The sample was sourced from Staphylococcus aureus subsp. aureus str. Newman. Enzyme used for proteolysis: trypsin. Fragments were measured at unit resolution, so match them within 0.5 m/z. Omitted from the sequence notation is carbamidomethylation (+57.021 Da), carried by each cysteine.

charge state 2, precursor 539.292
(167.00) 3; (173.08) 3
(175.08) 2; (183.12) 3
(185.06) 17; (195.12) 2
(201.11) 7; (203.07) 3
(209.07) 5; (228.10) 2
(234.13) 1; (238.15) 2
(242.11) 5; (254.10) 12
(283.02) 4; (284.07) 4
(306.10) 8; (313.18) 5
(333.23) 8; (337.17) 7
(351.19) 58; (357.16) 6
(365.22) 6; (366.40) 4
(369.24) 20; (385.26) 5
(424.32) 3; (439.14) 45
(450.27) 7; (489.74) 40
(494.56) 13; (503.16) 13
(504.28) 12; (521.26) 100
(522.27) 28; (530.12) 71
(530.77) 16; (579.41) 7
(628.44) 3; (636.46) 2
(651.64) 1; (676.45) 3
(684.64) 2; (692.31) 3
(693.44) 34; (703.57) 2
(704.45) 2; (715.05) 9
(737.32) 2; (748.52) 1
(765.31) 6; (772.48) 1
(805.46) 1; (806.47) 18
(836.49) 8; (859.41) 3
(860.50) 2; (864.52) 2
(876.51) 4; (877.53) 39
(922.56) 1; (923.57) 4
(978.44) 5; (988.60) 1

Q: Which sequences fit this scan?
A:
- VTALNEHASK[Label:13C(6)15N(2)] (0.99)

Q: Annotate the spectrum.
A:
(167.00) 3 unknown; (173.08) 3 unknown
(175.08) 2 unknown; (183.12) 3 b2-H2O+
(185.06) 17 unknown; (195.12) 2 unknown
(201.11) 7 b2+; (203.07) 3 unknown
(209.07) 5 unknown; (228.10) 2 unknown
(234.13) 1 unknown; (238.15) 2 unknown
(242.11) 5 y2+; (254.10) 12 b3-H2O+
(283.02) 4 unknown; (284.07) 4 unknown
(306.10) 8 unknown; (313.18) 5 y3+
(333.23) 8 unknown; (337.17) 7 unknown
(351.19) 58 unknown; (357.16) 6 unknown
(365.22) 6 unknown; (366.40) 4 unknown
(369.24) 20 unknown; (385.26) 5 b4+
(424.32) 3 unknown; (439.14) 45 y8++
(450.27) 7 y4+; (489.74) 40 y9++
(494.56) 13 unknown; (503.16) 13 unknown
(504.28) 12 unknown; (521.26) 100 unknown
(522.27) 28 unknown; (530.12) 71 prec-H2O++
(530.77) 16 unknown; (579.41) 7 y5+
(628.44) 3 b6+; (636.46) 2 unknown
(651.64) 1 unknown; (676.45) 3 y6-NH3+
(684.64) 2 unknown; (692.31) 3 unknown
(693.44) 34 y6+; (703.57) 2 unknown
(704.45) 2 unknown; (715.05) 9 unknown
(737.32) 2 unknown; (748.52) 1 unknown
(765.31) 6 b7+; (772.48) 1 unknown
(805.46) 1 unknown; (806.47) 18 y7+
(836.49) 8 b8+; (859.41) 3 unknown
(860.50) 2 unknown; (864.52) 2 unknown
(876.51) 4 unknown; (877.53) 39 y8+
(922.56) 1 unknown; (923.57) 4 b9+
(978.44) 5 unknown; (988.60) 1 unknown